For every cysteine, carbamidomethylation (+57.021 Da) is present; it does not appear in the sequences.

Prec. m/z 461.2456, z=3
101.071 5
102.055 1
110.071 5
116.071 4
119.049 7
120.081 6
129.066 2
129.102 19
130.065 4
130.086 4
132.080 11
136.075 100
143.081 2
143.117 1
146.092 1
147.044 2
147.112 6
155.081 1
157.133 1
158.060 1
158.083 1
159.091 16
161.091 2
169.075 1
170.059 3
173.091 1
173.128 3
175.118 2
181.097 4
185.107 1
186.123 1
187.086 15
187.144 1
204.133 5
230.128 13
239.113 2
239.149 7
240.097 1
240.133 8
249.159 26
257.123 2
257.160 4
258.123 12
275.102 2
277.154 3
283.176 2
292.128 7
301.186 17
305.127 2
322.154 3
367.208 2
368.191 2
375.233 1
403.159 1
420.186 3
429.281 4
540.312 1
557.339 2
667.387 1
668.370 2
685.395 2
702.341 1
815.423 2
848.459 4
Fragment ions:
ion	m/z
y1	147.112
y2	204.133
y3	301.186
y4	429.281
y5	557.339
y6	685.395
y7	848.459
b2	277.154
y1-H2O	129.102
y1-NH3	130.086
y2-H2O	186.123
y3-H2O	283.176
y5-NH3	540.312
y6-NH3	668.370
a2	249.159
int(PG)	155.081
int(AW-CO)	230.128
int(QQ)	257.123
int(QK)	257.160
int(AW)	258.123
int(YQ)	292.128
int(YQQ)	420.186
Q immonium	101.071
Y immonium	136.075
W immonium	159.091
Matches:
  YIAWYQQKPGK [0.50]
  YLAWYQQKPGK [0.50]

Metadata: Origin (species): Rattus norvegicus. Proteins were proteolysed with trypsin.